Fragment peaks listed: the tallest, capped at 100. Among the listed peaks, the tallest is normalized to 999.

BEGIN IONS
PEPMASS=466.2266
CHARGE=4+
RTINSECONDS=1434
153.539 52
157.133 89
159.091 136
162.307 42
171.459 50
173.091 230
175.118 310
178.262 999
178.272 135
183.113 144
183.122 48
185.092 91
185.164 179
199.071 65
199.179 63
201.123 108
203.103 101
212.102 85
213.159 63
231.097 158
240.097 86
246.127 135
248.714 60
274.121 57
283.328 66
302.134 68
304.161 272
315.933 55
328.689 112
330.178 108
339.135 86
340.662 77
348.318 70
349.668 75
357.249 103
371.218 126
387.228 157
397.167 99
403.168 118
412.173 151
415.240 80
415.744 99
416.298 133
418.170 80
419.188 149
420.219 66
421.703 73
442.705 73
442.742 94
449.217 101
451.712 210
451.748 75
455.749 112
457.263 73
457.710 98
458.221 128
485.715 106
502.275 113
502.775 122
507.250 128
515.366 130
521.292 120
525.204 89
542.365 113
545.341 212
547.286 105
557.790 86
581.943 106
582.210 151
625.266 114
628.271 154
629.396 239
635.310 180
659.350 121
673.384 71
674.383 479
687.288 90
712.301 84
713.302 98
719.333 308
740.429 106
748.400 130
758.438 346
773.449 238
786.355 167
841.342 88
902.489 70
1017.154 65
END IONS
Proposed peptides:
1) EQNRDSETEVEELRK: strong
Theoretical neutral mass: 1860.8813 Da
Intensity explained: 19%
Protein: Oxidation resistance protein 1 (OXR1, A0A096NYI7)
Protein positions: 483-497
Neutral mass: 1860.877 Da
Stretches of unproven order: E1-E7, L13-K15
Interpreted peaks: 240.097 (b2-18), 328.689 (y5-18^2+), 387.228 (y6^2+), 416.298 (y3), 442.742 (y7-18^2+), 451.748 (y7^2+), 502.275 (y8^2+), 502.775 (y8^2+ isotope), 545.341 (y4), 557.790 (y9-18^2+), 625.266 (b5-18), 674.383 (y5), 712.301 (b6-18), 773.449 (y6), 841.342 (b7-18), 902.489 (y7)

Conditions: Baboons were injected in the striatum with small or large alpha-synuclein proteopathic seeds purified from Parkinson's disease brains to study prion-like spreading in primates. Proteomics of the putamen (local) and entorhinal cortex (distant) was performed to assess temporal and spatial responses to seed injection. The sample: organism: Papio (baboon). The digesting enzyme was trypsin. Setup: Orbitrap Fusion Lumos, HCD.